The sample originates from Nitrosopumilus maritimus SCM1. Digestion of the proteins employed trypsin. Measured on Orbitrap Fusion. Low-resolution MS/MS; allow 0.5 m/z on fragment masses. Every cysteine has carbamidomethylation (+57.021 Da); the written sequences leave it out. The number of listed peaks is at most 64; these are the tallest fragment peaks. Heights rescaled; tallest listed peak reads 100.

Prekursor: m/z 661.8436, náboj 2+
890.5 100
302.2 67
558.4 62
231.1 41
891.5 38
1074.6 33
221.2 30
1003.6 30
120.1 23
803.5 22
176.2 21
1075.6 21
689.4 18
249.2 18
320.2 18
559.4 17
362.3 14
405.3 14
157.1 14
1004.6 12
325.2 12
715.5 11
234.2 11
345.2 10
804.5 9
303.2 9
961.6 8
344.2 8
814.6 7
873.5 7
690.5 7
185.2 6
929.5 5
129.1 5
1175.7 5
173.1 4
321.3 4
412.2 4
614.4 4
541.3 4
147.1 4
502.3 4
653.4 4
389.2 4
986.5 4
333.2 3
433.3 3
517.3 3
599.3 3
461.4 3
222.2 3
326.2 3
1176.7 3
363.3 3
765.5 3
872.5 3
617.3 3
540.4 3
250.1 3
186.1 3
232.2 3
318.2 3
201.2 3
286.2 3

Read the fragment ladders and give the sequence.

Converting the precursor at m/z 661.8436 (2+) to neutral mass gives 1321.673 Da.

y ladder as read from the C-terminus, with water plus a proton (19.018) as the base:
y1 147.1: +128.1 = K/Q
y2 234.2: +87.1 = S
y3 362.3: +128.1 = K/Q
y4 461.4: +99.1 = V
y5 558.4: +97.0 = P
y6 689.4: +131.0 = M
y7 803.5: +114.1 = N
y8 890.5: +87.0 = S
y9 1003.6: +113.1 = L/I
y10 1074.6: +71.0 = A
y11 1175.7: +101.1 = T
The gap from the last y ion to the whole peptide (MH+) is 147.0, which corresponds to F

b series, N-terminal end first, starting from the mass of a proton (1.007):
b2 249.2: +248.2 = maybe F + T, or M(+15.99) + T; order not shown
b3 320.2: +71.0 = A
b4 433.3: +113.1 = L/I
b? 765.5: +332.2 = a gap that this step does not resolve
b? 961.6: +196.1 = maybe P + V; order not shown
b? 1176.7: +215.1 = maybe K/Q + S, or N + T; order not shown
End of the b ladder to MH+ - H2O: 128.0 = K/Q

So the match is FTAISNMPVQSK, and its mass works out to 1321.670 Da. The steps do not tell L from I or K from Q, so the letters chosen there are not shown by the ladders.

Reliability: 0.99
Ions assigned: y1-H2O at 129.1, y1 at 147.1, a2 at 221.2, b2-H2O at 231.1, y2 at 234.2, b2 at 249.2, b3-H2O at 302.2, b3 at 320.2, y3-H2O at 344.2, y3-NH3 or y6++ at 345.2, y3 at 362.3, y3 13C at 363.3, a4 at 405.3, b4 at 433.3, y4 at 461.4, y5-H2O at 540.4, y5-NH3 at 541.3, y5 at 558.4, y5 13C at 559.4, b6-NH3 at 617.3, y6 at 689.4, y6 13C at 690.5, b7 at 765.5, y7 at 803.5, y7 13C at 804.5, y8-H2O at 872.5, y8-NH3 at 873.5, y8 at 890.5, y8 13C at 891.5, b9 at 961.6, y9-NH3 at 986.5, y9 at 1003.6, y9 13C at 1004.6, y10 at 1074.6, y10 13C at 1075.6, y11 at 1175.7, b11 at 1176.7